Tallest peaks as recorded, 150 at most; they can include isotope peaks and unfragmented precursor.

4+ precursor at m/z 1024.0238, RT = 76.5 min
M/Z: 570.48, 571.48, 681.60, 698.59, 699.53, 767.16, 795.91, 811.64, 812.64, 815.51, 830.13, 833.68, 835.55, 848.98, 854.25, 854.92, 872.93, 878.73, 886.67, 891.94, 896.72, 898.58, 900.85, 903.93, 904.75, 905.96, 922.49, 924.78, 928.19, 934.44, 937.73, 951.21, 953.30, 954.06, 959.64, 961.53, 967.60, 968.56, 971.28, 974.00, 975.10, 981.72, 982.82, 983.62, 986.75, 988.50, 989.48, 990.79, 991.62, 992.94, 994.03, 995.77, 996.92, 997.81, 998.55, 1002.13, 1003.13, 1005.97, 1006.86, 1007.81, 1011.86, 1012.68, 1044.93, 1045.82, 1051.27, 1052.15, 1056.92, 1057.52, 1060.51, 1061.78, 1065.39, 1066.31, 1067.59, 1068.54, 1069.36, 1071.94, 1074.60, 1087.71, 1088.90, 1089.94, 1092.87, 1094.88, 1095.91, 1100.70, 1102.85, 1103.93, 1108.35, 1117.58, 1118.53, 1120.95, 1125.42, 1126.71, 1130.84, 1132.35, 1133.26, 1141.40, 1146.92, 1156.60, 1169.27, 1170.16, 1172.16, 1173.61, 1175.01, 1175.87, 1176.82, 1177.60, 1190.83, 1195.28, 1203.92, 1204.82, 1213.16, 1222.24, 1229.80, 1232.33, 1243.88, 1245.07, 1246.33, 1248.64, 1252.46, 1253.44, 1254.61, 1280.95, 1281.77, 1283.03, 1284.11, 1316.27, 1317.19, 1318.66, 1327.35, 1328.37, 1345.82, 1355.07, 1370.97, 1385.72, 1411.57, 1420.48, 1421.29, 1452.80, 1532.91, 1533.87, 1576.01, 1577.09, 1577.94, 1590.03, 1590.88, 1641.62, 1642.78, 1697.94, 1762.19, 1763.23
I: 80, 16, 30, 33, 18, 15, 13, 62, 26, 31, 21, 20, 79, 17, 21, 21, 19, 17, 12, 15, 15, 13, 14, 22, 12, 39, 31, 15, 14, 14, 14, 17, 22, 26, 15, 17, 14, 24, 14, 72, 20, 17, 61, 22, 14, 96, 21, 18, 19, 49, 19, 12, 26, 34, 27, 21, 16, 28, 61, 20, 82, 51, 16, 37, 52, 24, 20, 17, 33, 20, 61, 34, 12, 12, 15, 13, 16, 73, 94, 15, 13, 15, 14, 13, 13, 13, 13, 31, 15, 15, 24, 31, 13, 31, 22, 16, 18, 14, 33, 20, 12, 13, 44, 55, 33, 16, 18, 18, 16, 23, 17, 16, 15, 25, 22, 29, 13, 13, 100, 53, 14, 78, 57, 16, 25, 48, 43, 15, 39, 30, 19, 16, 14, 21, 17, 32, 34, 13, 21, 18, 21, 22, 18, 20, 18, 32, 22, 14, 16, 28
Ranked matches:
1) FGGFGGPGGVGGLGGPGGFGPGGYPGGIHEVSVNQSLLQPLNVK picked at isotope +1 | 90%
Mods: none | Theoretical neutral mass: 4091.0653 Da | Bond coverage: 16 of 43 | Precursor neutral mass: 4092.066 Da (M+1 peak)
Annotated peaks:
y24 2+	1252.46
y9	1011.86
y5	570.48
y24 3+	835.55
y25 2+	1280.95
y7	811.64
b24 2+	982.82
y20 2+	1065.39
y9 isotope	1012.68
y30 3+	992.94
b31 2+	1327.35
b13	1060.51
y6	698.59
b33 2+	1420.48
b37 2+	1641.62
y27 3+	922.49
b14	1117.58
y7 isotope	812.64
b18	1385.72
b19	1532.91
b19 isotope	1533.87
y6 isotope	699.53
y28 2+ or b33-H2O 2+	1411.57
b29 2+	1213.16
b39 2+	1762.19
y5 isotope	571.48
b14 isotope	1118.53
y8	924.78
b38 2+	1697.94
b32 2+	1370.97

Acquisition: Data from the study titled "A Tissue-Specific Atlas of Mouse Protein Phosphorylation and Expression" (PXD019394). The sample was sourced from Mus musculus. Sample conditions: run type: fraction series; material: brain; extract: whole proteome, in-gel tryptic digest; fraction: 3. Proteins were digested with trypsin. Instrument: LTQ Orbitrap; fragmentation: CID. Fragment m/z values are accurate only to about 0.5.